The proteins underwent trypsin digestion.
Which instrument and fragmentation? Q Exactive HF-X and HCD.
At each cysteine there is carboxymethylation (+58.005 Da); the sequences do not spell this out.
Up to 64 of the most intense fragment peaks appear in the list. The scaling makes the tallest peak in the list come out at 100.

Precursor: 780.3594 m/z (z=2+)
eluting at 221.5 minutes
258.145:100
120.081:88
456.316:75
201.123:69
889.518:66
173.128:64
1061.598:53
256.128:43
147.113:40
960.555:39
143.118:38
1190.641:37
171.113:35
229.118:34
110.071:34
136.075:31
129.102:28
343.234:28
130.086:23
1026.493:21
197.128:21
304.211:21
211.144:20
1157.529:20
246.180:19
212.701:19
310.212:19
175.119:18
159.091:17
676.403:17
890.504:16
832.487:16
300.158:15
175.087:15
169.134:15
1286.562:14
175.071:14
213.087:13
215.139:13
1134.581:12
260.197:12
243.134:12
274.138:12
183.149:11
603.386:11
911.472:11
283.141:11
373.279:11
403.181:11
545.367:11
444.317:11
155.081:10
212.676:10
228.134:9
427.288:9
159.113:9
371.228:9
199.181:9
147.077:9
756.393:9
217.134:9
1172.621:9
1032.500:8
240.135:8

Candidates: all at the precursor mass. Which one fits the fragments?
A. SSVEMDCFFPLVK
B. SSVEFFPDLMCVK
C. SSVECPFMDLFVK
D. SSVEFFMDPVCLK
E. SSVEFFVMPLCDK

A
b and y ion matches: 10 for A, 7 for B, 7 for C, 7 for D and 6 for E.

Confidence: very strong, 99%
Peak assignments:
ion	m/z
y(1)	147.113
y(2)	246.180
y(4)	456.316
y(5)	603.386
y(7)	911.472
y(8)	1026.493
y(9)	1157.529
b(2)	175.071
b(3)	274.138
b(4)	403.181
y(1)-18	129.102
y(1)-17	130.086
b(3)-18	256.128
a(2)	147.077
internal PLV	310.212
imm F	120.081